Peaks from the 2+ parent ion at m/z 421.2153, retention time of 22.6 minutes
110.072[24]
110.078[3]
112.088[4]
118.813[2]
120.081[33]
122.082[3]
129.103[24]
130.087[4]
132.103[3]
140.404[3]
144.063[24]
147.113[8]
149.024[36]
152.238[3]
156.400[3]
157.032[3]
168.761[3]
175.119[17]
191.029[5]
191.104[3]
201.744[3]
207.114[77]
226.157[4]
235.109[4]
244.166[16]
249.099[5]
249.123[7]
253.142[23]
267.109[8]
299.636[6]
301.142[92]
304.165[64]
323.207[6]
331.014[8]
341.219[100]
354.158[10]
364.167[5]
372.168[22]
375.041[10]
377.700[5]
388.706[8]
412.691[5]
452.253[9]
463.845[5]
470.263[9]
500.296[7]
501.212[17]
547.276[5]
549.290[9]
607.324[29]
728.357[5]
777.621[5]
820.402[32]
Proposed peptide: SFHEPPK (99%)
Mods: none
Molecular formula: C39H56N10O11
Theoretical neutral mass: 840.4130 Da
Precursor error: +3.6 ppm
Share of listed intensity explained: 58%
Cleavages seen: 6 of 6
Organism: Homo sapiens
Annotated peaks: y1 at 147.113 | y2 at 244.166 | y3 at 341.219 | y4 at 470.263 | y5 at 607.324 | y5++ at 304.165 | y6++ at 377.700 | b2 at 235.109 | b3 at 372.168 | b4 at 501.212 | b5++ at 299.636 | y1-H2O at 129.103 | y1-NH3 at 130.087 | y2-H2O at 226.157 | y3-H2O at 323.207 | y4-H2O at 452.253 | b3-H2O at 354.158 | a2 at 207.114 | int HE-H2O at 249.099 | int HE at 267.109 | imm H at 110.072 | imm F at 120.081

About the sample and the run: The sample is from Homo sapiens. Enzyme: trypsin. Peptides were fragmented with HCD.